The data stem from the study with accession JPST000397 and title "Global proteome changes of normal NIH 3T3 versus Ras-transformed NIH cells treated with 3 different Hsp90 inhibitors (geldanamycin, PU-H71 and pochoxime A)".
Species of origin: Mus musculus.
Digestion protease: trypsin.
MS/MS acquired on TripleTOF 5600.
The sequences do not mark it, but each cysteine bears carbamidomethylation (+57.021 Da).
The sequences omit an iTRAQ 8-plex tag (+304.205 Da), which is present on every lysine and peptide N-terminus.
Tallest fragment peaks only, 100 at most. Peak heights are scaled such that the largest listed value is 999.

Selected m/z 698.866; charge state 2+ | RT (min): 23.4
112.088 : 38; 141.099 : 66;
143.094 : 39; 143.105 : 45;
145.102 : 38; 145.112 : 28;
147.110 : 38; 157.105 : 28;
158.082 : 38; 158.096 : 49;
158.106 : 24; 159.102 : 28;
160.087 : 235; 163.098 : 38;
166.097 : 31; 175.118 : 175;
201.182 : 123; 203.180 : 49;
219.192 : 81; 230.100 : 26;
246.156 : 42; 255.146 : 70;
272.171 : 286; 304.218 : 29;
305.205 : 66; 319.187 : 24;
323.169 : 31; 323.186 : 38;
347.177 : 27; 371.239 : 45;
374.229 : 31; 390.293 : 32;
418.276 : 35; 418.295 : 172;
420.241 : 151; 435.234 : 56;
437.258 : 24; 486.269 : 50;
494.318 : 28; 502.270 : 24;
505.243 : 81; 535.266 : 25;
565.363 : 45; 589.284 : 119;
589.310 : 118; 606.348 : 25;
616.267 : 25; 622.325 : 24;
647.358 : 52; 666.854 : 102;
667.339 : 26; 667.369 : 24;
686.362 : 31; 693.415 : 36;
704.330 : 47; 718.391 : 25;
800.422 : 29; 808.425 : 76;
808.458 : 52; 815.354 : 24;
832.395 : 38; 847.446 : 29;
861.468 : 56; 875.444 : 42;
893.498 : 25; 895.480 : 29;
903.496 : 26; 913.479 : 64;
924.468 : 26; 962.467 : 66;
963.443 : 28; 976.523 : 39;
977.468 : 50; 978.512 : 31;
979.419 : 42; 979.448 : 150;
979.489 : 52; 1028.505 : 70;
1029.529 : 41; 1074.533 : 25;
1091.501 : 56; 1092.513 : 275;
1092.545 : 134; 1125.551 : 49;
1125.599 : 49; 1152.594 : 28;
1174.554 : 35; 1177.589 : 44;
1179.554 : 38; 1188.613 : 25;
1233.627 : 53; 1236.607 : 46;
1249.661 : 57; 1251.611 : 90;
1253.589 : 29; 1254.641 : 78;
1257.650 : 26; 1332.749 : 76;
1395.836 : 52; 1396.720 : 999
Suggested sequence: LFQDSTEPR (confidence 0.99)
PTMs: only the fixed ones
Molecular formula: C54[13C]7H97N16[15N]O20
Backbone bonds with an ion: 7 of 8
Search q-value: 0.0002
From protein: 182 kDa tankyrase-1-binding protein (Tnks1bp1, P58871)
Precursor neutral mass: 1395.717 Da
Order not shown by the fragments: T6-E7
Assigned peaks:
- 175.118: y1 +R
- 272.171: y2 +P
- 502.270: y4 +TE
- 589.284: y5 +S
- 704.330: y6 +D
- 832.395: y7 +Q
- 979.448: y8 +F
- 418.295: b1 +L
- 565.363: b2 +F
- 693.415: b3 +Q
- 808.458: b4 +D
- 895.480: b5 +S
- 1125.551: b7 +TE
- 255.146: y2-NH3
- 815.354: y7-NH3
- 978.512: b6-H2O
- 979.489: b6-NH3
- 112.088: immonium R-NH3